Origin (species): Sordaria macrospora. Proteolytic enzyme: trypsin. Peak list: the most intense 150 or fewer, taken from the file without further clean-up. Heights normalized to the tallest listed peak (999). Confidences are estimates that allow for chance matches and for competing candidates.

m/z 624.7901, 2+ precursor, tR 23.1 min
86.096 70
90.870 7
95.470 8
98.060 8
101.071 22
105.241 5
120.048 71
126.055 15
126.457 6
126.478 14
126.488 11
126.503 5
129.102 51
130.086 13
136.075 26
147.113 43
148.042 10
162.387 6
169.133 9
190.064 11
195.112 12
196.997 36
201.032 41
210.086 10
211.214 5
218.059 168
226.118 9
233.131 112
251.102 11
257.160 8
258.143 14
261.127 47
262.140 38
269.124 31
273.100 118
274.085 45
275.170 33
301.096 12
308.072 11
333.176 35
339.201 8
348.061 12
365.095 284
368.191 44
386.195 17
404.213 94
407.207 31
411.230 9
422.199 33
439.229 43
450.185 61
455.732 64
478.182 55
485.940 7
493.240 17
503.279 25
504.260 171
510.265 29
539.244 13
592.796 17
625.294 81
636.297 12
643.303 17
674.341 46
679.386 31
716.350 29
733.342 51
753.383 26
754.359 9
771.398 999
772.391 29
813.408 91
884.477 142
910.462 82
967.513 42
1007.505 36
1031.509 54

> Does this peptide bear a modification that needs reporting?
Yes. Present: carbamidomethylation on C2 and oxidation on M3.

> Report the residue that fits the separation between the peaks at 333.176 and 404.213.
The interval measures 71.037 and matches alanine (A), residue mass 71.037.

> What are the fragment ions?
[(86.096, "immonium L/I"), (129.102, "y(1)-H2O"), (130.086, "y(1)-NH3"), (147.113, "y(1)"), (190.064, "a(2)"), (218.059, "b(2)"), (233.131, "internal M[Oxidation]L-CO"), (261.127, "internal M[Oxidation]L"), (262.140, "y(2)"), (269.124, "internal PGN"), (301.096, "b(3)-CH4SO"), (308.072, "internal C[Carbamidomethyl]M[Oxidation]"), (333.176, "y(3)"), (365.095, "b(3)"), (368.191, "internal PGNV"), (386.195, "y(8)++"), (404.213, "y(4)"), (439.229, "internal PGNVA"), (450.185, "a(4)"), (478.182, "b(4)"), (503.279, "y(5)"), (510.265, "internal PGNVAA"), (674.341, "y(7)"), (753.383, "y(8)-H2O"), (754.359, "y(8)-NH3"), (771.398, "y(8)"), (884.477, "y(9)"), (967.513, "y(10)-CH4SO"), (1031.509, "y(10)")]

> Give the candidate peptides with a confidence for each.
GC[Carbamidomethyl]M[Oxidation]LPGNVAADK
Conf.: high
Probably co-isolated: AGLPPPPQTDQK (2+, m/z 624.83): y(2) 275.170, b(4) 339.201, y(6) 716.350, y(7) 813.408, y(8) 910.462